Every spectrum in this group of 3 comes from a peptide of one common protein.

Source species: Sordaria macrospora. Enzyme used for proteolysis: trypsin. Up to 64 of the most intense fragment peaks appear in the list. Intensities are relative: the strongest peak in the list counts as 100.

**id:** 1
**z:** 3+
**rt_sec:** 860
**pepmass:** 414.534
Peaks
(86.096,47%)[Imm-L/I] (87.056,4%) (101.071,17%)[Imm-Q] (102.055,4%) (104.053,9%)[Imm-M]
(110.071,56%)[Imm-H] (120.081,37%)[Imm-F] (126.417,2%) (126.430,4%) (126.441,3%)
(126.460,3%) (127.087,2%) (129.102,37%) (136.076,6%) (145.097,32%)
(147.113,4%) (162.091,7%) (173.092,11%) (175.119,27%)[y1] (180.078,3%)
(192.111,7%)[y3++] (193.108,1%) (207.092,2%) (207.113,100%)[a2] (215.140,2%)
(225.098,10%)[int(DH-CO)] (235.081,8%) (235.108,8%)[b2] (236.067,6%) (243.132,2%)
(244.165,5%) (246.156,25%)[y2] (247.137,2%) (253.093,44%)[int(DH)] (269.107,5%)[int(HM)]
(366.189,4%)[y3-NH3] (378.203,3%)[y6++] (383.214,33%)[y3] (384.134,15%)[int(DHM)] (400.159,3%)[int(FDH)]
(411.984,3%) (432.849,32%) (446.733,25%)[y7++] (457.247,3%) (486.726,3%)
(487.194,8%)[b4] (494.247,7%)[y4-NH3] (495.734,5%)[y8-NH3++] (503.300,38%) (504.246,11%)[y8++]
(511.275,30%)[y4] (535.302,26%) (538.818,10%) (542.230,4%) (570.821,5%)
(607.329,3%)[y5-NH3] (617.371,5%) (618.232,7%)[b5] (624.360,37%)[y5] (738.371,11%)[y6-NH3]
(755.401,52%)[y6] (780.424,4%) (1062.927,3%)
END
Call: SFDHMLQHAR (very strong)

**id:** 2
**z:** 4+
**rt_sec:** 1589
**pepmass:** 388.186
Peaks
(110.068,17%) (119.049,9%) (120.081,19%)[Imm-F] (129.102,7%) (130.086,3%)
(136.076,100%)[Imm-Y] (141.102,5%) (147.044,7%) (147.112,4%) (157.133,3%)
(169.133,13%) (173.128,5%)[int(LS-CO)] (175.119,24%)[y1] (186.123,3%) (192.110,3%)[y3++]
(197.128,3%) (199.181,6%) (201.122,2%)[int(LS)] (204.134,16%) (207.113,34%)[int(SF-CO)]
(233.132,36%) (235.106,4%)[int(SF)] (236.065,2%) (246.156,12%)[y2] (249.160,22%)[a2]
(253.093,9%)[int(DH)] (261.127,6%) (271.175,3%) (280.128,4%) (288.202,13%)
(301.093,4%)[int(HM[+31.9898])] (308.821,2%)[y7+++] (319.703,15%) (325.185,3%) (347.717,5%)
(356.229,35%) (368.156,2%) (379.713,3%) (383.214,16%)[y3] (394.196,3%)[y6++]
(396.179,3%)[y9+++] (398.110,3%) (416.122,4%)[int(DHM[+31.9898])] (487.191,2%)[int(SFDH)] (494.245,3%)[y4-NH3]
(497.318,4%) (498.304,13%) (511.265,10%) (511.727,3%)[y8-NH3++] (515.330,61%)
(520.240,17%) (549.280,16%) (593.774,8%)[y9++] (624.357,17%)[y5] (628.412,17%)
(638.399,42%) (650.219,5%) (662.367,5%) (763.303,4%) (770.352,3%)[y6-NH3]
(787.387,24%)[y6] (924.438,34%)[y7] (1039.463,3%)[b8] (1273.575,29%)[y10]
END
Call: YLSFDHM[+31.9898]LQHAR (strong)

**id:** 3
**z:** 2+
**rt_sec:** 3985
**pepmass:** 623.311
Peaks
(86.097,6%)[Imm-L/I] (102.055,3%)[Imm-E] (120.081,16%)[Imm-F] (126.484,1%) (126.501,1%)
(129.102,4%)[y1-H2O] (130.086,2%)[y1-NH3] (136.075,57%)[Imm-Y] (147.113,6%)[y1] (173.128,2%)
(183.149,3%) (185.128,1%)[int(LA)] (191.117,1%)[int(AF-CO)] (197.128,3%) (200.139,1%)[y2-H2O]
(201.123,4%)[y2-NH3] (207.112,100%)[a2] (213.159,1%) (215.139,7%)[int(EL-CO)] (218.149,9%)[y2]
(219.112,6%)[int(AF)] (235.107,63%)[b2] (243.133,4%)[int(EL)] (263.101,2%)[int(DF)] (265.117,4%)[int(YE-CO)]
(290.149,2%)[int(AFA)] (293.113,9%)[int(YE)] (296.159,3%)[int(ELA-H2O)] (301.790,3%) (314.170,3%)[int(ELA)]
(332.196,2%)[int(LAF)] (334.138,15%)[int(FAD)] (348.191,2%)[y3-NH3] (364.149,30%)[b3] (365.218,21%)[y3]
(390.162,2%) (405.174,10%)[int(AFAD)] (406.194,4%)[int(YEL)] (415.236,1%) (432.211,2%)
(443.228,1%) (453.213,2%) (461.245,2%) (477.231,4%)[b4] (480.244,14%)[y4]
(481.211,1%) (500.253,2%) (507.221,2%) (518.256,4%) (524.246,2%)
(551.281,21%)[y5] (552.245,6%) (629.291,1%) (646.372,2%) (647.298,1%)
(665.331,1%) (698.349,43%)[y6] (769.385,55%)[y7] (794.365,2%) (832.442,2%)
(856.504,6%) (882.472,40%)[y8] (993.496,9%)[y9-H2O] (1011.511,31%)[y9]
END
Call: AYELAFADFAK (very strong)

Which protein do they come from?
Peptide hydrolase (SMACR_01126, A0A8S8ZU21).

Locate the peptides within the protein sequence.
YLSFDHMLQHAR (367-378), SFDHMLQHAR (369-378), AYELAFADFAK (384-394).

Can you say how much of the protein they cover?
6% of the sequence (23 out of 404 residues).